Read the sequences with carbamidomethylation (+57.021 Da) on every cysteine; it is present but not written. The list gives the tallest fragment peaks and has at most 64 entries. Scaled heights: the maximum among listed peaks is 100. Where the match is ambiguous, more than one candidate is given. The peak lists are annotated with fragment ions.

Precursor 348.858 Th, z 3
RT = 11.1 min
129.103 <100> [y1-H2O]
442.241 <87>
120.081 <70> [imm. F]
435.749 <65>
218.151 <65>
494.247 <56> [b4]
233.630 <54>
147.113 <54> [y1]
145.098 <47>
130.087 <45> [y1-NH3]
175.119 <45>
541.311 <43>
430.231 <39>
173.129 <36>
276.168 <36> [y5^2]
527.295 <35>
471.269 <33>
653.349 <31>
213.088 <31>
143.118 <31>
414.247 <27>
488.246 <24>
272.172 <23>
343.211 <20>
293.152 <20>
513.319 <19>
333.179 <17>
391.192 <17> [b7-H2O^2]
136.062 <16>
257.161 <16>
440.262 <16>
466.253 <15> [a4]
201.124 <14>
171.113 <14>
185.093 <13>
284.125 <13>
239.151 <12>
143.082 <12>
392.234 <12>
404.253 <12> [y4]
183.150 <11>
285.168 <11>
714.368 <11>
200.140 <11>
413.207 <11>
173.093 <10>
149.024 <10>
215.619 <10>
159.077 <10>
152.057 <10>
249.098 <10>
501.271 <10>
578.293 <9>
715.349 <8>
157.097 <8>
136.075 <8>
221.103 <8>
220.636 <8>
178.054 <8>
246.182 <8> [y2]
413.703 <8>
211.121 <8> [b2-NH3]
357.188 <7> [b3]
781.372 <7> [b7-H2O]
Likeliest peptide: AREHFGTVK [0.99]
PTMs: none; Molecular formula: C46H73N15O13; Calculated monoisotopic mass: 1043.5512 Da; Bonds covered: 5 of 8; Protein: Translin (TSN, Q15631); Position in protein: 61-69; Protein's organism: Homo sapiens; Measured neutral mass: 1043.552 Da; Order not shown by the fragments: A1-E3, G6-T7
Likely interfering peptide: VRGEVAPDAK (3+), giving 218.15 y2, 333.18 y3, 430.23 y4, 442.24 b4, 501.27 y5, 541.31 b5

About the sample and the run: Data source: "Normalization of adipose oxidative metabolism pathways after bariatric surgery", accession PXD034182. The sample was sourced from Homo sapiens. Sample details: material: subcutaneous abdominal adipose tissue; clinical group: morbid obesity; time: baseline (at surgery). The enzyme used for digestion was trypsin. Recorded with HCD fragmentation (instrument: Q Exactive HF).